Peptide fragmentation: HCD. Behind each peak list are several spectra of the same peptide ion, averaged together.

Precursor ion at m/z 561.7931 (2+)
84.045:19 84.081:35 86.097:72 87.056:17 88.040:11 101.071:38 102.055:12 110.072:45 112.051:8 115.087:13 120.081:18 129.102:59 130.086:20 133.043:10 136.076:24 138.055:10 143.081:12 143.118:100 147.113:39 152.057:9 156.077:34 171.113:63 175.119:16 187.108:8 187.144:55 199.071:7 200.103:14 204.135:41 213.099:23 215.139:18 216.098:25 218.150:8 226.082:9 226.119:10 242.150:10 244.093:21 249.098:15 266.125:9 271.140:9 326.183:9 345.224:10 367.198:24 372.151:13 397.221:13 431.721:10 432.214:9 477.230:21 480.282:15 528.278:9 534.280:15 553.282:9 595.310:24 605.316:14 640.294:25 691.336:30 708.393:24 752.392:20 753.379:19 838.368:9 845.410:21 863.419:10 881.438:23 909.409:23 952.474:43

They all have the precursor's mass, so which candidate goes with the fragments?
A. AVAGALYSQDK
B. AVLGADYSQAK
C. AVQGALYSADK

A. b and y ions matched to peaks: 8 for A, 4 for B and 3 for C.

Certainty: 0.99
What each peak is:
mz,ion
147.113,y1
477.230,y4
640.294,y5
753.379,y6
881.438,y8
952.474,y9
171.113,b2
242.150,b3
129.102,y1-H2O
130.086,y1-NH3
863.419,y8-H2O
432.214,y8-H2O++
143.118,a2
553.282,p-NH3++
200.103,AGA internal
84.045,immonium Q-NH3
84.081,immonium K-NH3
86.097,immonium L/I
88.040,immonium D
101.071,immonium Q
136.076,immonium Y